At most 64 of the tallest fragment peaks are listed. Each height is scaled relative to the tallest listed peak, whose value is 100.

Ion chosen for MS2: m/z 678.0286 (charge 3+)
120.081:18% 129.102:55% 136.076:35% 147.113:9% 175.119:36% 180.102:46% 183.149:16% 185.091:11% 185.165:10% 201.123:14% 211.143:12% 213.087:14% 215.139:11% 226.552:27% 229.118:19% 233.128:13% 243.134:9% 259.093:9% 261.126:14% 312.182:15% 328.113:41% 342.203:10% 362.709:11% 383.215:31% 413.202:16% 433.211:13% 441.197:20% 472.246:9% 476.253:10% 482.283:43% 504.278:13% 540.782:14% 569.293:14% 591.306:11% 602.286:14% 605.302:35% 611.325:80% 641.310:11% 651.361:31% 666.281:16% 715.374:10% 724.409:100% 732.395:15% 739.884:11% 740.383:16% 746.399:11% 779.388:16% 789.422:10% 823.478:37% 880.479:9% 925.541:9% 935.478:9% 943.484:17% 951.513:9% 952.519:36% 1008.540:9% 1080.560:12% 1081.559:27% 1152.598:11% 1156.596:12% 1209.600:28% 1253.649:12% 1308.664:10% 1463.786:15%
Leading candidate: PDDLKPLTAEEVLEVAHR [99%]
Modified residues: none | Formula: C89H146N24O30 | Error: +0.1 ppm | Share of listed intensity explained: 62% | Backbone bonds with an ion: 14 of 17 | From protein: Purine nucleoside phosphorylase (Ferpe_0172, H9U9Y0) | Species: Fervidobacterium pennivorans | Order not shown by the fragments: P1-D2, P6-L7, A16-H17
Labelled peaks: y1 (175.12); int. PL-CO (183.15); a2 (185.09); int. DL-CO (201.12); int. PL (211.14); b2 (213.09); int. LT (215.14); int. DL (229.12); int. LE (243.13); int. EE (259.09); b3 (328.11); int. EVL (342.20); y6 2+ (362.71); y3 (383.22); a4 (413.20); b4 (441.20); y4 (482.28); b10 2+ (540.78); b5 (569.29); b11 2+ (605.30); y5 (611.33); int. PLTAEE (641.31); y6 (724.41); y13 2+ (732.40); y7 (823.48); b8 (880.48); b9 (951.51); y8 (952.52); b10 (1080.56); y9 (1081.56); y10 (1152.60); b11 (1209.60); y11 (1253.65); b12 (1308.66); y13 (1463.79)

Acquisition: In terms of species, the sample is from Fervidobacterium pennivorans DSM 9078. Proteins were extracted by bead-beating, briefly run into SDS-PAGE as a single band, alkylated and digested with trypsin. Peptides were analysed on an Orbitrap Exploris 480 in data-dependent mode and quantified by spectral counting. Proteins were subjected to digestion with trypsin. Spectra were acquired on Orbitrap Exploris 480.